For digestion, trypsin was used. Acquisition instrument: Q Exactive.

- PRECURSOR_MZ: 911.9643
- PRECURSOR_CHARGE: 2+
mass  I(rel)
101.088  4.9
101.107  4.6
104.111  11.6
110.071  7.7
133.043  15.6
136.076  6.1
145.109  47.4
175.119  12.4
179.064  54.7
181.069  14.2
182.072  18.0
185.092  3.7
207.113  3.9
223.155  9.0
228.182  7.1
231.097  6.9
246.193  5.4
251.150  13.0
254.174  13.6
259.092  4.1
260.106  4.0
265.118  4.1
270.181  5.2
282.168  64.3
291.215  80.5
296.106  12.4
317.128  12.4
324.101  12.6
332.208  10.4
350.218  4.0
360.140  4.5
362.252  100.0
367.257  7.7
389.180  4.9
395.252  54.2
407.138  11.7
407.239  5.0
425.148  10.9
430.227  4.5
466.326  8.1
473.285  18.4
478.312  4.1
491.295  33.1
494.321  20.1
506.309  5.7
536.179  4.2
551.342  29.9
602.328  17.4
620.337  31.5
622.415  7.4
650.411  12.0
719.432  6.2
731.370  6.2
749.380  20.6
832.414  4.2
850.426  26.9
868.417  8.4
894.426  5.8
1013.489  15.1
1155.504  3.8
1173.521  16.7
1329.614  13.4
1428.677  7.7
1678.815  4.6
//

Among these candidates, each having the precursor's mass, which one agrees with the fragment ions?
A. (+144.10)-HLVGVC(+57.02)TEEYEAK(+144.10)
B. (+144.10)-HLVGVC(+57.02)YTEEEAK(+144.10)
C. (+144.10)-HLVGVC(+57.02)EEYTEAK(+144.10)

B.

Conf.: almost certain, 99%
Peak labels:
m/z 110.071: imm H
m/z 133.043: imm C(cam)
m/z 136.076: imm Y
m/z 145.109: cleaved tag
m/z 231.097: int. TE
m/z 254.174: a_1
m/z 259.092: int. EE
m/z 260.106: int. VC(+57.02)
m/z 265.118: int. YT
m/z 270.181: int. LVG
m/z 282.168: b_1
m/z 291.215: y_1
m/z 296.106: int. C(+57.02)Y-28
m/z 317.128: int. GVC(+57.02)
m/z 324.101: int. C(+57.02)Y
m/z 360.140: int. TEE
m/z 362.252: y_2
m/z 367.257: a_2
m/z 395.252: b_2
m/z 407.138: int. C(+57.02)YT-18
m/z 425.148: int. C(+57.02)YT
m/z 466.326: a_3
m/z 473.285: y_3-18
m/z 491.295: y_3
m/z 494.321: b_3
m/z 551.342: b_4
m/z 602.328: y_4-18
m/z 620.337: y_4
m/z 622.415: a_5
m/z 650.411: b_5
m/z 731.370: y_5-18
m/z 749.380: y_5
m/z 832.414: y_6-18
m/z 850.426: y_6
m/z 1013.489: y_7
m/z 1155.504: y_8-18
m/z 1173.521: y_8
m/z 1329.614: y_10
m/z 1428.677: y_11